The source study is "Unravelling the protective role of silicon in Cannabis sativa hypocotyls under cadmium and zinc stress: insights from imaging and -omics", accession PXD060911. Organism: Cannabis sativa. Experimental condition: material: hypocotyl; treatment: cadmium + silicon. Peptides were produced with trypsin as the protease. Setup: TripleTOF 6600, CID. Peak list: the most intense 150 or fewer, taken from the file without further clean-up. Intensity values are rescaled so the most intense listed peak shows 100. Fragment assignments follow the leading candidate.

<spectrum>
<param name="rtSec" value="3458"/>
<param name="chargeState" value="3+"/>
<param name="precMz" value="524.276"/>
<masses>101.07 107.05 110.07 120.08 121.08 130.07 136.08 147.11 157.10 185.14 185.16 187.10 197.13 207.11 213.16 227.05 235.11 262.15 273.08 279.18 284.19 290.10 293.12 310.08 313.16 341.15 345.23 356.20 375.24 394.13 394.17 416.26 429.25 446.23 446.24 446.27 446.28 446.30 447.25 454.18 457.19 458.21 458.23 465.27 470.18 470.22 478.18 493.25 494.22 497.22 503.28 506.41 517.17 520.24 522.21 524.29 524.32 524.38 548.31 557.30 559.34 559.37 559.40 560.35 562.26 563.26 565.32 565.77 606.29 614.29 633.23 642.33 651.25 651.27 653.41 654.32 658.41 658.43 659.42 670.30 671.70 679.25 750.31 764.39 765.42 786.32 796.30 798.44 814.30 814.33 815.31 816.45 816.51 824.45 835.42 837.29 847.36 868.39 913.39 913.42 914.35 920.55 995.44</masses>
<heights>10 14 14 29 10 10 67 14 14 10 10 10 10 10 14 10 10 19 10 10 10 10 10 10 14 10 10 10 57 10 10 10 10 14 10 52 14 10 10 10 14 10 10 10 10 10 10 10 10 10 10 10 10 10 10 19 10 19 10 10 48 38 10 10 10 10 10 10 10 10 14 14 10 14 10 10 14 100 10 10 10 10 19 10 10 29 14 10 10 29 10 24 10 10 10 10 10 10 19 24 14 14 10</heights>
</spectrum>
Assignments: 262.15 [y2+], 375.24 [y3+], 446.27 [y4+], 658.43 [y6+], 920.55 [y8+], 394.17 [b3+], 651.27 [b6+], 814.33 [b7+], 913.39 [b8+], 429.25 [y4-NH3+], 796.30 [b7-H2O+], 136.08 [Y immonium]
Peptide: YETGAEYVVLALSR
Posterior probability: 99%
Modifications: none
Molecular formula: C71H111N17O23
Calculated mass: 1569.8039 Da
Explained intensity: 27%
Observed mass: 1569.806 Da
Order not shown by the fragments: Y1-T3, G4-E6, V9-L10, S13-R14